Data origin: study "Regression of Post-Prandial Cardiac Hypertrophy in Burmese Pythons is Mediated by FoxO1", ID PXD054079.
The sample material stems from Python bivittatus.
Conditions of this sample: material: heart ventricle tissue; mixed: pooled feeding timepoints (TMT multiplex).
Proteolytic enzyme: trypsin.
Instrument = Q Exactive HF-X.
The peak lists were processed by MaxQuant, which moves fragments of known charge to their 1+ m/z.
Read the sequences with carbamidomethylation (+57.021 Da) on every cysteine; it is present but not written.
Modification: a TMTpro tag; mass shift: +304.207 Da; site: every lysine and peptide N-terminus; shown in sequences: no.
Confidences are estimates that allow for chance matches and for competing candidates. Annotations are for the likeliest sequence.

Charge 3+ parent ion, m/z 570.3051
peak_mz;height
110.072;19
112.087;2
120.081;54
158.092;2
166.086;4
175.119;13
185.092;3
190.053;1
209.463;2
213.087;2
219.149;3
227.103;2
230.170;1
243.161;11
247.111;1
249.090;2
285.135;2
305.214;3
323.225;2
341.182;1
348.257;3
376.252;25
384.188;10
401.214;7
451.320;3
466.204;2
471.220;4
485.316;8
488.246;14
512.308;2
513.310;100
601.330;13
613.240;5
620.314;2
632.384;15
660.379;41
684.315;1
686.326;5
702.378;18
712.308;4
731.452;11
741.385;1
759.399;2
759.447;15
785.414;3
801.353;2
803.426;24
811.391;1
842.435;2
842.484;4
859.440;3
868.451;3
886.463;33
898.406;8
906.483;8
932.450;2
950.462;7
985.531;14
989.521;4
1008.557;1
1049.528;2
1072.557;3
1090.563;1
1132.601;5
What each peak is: 175.119 (y1 +R), 401.214 (y3 +PE), 488.246 (y4 +S), 601.330 (y5 +I), 702.378 (y6 +T), 803.426 (y7 +T), 950.462 (y8 +M[Oxidation]), 1049.528 (y9 +V), 376.252 (b1 +A), 513.310 (b2 +H), 660.379 (b3 +F), 759.447 (b4 +V), 906.483 (b5 +M[Oxidation]), 158.092 (y1-NH3), 384.188 (y3-NH3), 471.220 (y4-NH3), 785.414 (y7-H2O), 886.463 (y8-CH4SO), 932.450 (y8-H2O), 985.531 (y9-CH4SO), 1132.601 (y10-CH4SO), 842.484 (b5-CH4SO), 989.521 (b6-H2O), 1090.563 (b7-H2O), 348.257 (a1), 485.316 (a2), 632.384 (a3), 731.452 (a4), 185.092 (int(SP)), 227.103 (int(PE)), 247.111 (int(VM[Oxidation])), 249.090 (int(M[Oxidation]T)), 285.135 (int(HF)), 110.072 (immonium H), 112.087 (immonium R-NH3), 120.081 (immonium F), 305.214 (intact tag)
Likeliest peptide: AHFVM[Oxidation]TTISPER (99%)
Modifications: oxidation on M5; Molecular formula: C69[13C]7H122N18[15N]2O22S; Monoisotopic mass: 1707.8939 Da; Bond coverage: 10 of 11; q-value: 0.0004; Precursor neutral mass: 1707.893 Da